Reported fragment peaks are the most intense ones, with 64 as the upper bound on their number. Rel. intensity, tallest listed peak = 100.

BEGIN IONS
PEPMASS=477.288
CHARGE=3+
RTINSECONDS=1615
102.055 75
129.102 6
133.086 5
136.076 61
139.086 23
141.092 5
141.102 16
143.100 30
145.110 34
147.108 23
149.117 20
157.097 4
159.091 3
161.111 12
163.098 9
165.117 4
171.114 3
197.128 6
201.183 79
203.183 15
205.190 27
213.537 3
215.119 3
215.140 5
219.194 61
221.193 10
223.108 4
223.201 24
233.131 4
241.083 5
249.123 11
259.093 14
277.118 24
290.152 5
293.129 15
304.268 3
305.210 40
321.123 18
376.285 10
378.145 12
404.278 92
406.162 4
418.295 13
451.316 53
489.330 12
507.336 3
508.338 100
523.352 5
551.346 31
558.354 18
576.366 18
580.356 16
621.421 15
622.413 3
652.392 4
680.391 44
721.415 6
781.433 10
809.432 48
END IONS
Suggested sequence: [+304.2054]-VFEELGK[+304.2054] [confident]
Formula: C52[13C]14H108N14[15N]2O18 | Share of listed intensity explained: 43% | Backbone bonds with an ion: 6 of 6 | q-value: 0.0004 | Stretches of unproven order: none
Peak assignments: imm(E) (102.06), tag ion (305.21), a1 (376.29), b1 (404.28), FEE internal (406.16), y1 (451.32), y2 (508.34), a2 (523.35), b2 (551.35), y3 (621.42), a3 (652.39), b3 (680.39), a4 (781.43), b4 (809.43)

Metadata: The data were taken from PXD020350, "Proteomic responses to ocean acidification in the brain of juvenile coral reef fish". The sample analysed here came from Acanthochromis polyacanthus. Sample details: material: whole brain; time: juvenile, 5 weeks old; extract: protein, tryptic peptides, SCX fractionated; mixed channels: control and elevated CO2 (short-term, long-term, inter-generational) for sensitive and tolerant parental phenotypes. Protease used: trypsin. Measurements were performed with Q Exactive HF as the instrument.